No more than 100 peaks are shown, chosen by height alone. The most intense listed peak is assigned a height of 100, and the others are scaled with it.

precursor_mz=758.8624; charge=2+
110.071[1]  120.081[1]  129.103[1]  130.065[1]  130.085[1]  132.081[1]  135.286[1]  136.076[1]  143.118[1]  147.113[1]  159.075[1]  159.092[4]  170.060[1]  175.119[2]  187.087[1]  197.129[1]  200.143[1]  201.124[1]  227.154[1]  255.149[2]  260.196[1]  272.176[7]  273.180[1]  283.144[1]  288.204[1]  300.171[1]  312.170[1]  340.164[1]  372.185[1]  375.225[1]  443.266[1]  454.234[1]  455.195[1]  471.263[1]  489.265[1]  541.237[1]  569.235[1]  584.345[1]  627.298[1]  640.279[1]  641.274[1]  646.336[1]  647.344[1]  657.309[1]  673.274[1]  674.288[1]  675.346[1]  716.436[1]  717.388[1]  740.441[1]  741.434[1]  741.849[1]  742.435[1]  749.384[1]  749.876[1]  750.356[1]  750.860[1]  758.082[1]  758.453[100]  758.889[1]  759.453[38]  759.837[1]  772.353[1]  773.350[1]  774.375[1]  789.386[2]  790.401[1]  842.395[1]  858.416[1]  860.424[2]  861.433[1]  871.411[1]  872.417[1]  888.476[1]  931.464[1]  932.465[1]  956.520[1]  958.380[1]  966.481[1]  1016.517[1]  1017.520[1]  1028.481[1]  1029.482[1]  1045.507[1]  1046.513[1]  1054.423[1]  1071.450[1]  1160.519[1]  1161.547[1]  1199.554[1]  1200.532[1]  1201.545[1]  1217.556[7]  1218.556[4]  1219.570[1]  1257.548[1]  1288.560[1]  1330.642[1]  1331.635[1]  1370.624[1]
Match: WLGDNAANWNDIK
Confidence: very high, 99%
Modifications: none; Formula: C68H97N19O21; Share of listed intensity explained: 21%; Cleavages seen: 12 of 12; Peptide ends: one end was not made by the enzyme
Matched peaks: 1217.556 = y11, 272.176 = a2, 159.092 = imm(W), 1218.556 = y11 isotope, 860.424 = y7, 789.386 = y6, 300.171 = b2, 931.464 = y8, 147.113 = y1, 1045.507 = y9, 1330.642 = y12, 675.346 = y5, 129.103 = y1-H2O, 260.196 = y2, 861.433 = y7 isotope, 932.465 = y8 isotope, 273.180 = a2 isotope, 489.265 = y4, 750.356 = p-NH3²⁺, 1331.635 = y12 isotope, 1200.532 = y11-NH3, 130.085 = y1-NH3, 1046.513 = y9 isotope, 471.263 = y4-H2O, 1160.519 = y10, 772.353 = y6-NH3, 640.279 = b6-NH3, 569.235 = b5-NH3, 375.225 = y3, 750.860 = p-NH3²⁺ isotope, 1201.545 = y11-NH3 isotope, 657.309 = b6, 1199.554 = y11-H2O, 1028.481 = y9-NH3, 1257.548 = b11, 1370.624 = b12, 1029.482 = y9-NH3 isotope

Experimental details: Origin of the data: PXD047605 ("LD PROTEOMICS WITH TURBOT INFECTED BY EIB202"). The biological material was derived from Scophthalmus maximus. The sample: material: liver lipid droplets; time: 48 hours post-injection; treatment: PBS injection (control). Digestion protease: trypsin. Spectra were recorded on Q Exactive HF using HCD fragmentation.